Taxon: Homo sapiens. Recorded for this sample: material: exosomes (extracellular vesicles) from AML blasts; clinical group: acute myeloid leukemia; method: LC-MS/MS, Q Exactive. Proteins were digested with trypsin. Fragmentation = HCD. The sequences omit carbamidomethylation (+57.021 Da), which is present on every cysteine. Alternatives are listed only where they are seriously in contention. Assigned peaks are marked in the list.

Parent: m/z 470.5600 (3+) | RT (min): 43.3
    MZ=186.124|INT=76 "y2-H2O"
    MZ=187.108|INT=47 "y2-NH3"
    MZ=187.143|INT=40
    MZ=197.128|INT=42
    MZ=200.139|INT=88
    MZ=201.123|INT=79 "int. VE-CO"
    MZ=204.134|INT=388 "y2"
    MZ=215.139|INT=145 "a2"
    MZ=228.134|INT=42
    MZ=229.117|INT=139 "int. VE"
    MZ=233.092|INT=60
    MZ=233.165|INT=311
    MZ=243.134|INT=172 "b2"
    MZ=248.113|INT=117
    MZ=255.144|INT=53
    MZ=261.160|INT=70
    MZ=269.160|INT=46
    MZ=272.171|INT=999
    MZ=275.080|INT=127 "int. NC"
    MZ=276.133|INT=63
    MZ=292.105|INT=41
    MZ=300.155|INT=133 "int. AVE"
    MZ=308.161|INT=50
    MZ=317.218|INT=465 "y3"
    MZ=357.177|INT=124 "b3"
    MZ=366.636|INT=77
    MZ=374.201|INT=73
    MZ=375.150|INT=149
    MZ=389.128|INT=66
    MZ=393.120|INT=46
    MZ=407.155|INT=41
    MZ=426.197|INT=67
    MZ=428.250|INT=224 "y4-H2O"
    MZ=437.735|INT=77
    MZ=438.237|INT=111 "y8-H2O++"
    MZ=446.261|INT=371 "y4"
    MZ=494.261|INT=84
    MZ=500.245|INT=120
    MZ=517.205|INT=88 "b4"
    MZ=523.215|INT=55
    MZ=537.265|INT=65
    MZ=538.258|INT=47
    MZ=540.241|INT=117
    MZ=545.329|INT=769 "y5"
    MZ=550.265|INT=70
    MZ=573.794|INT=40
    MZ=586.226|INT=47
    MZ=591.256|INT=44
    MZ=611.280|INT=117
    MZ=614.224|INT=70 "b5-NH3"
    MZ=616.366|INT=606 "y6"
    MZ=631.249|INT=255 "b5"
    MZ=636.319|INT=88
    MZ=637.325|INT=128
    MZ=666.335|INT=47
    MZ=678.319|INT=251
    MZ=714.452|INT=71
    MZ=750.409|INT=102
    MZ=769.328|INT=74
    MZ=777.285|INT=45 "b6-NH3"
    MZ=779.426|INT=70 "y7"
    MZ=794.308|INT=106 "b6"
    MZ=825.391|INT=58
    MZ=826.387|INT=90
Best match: LENCNYAVELGK
Estimated probability: 0.75
Other possibilities: IENCNYAVELGK, probability 0.25
Mass alone cannot separate the I and L versions.
Neutral mass: 1408.658 Da